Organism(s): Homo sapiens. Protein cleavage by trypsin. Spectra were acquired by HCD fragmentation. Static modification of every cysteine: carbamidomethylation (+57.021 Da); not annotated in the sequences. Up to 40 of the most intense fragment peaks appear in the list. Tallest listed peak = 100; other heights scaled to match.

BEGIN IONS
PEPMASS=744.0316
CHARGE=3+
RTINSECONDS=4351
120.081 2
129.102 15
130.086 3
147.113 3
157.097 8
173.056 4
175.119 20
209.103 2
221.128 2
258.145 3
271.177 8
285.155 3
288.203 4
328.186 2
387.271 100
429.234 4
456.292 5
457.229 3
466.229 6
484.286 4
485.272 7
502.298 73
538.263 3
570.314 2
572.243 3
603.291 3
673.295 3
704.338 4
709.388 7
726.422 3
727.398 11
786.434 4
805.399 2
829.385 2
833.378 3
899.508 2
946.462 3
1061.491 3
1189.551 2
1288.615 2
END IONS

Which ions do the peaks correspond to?
147.113 (y1 +K), 466.229 (y4 +GFD), 603.291 (y5 +H), 704.338 (y6 +T), 833.378 (y7 +E), 946.462 (y8 +L), 1061.491 (y9 +D), 1189.551 (y10 +Q), 1288.615 (y11 +V), 805.399 (y14++ +HAL), 157.097 (b1 +[Carbamyl]-L), 258.145 (b2 +T), 829.385 (b7), 130.086 (y1-NH3), 129.102 (a1), 120.081 (imm(F))

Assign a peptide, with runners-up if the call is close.
[Carbamyl]-LTFDTHALVQDLETHGFDK
ID confidence: very strong
Other candidates: none close

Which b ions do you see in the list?
b1, b2 and b7.

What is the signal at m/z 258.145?
m/z 258.145 is labelled b2, which refers to the first 2 residues (LT), charge 1+.

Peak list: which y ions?
y1, y4, y5, y6, y7, y8, y9, y10, y11 and y14.

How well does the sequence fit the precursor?
Taking 744.0307 as the calculated m/z, the error equals +1.2 ppm.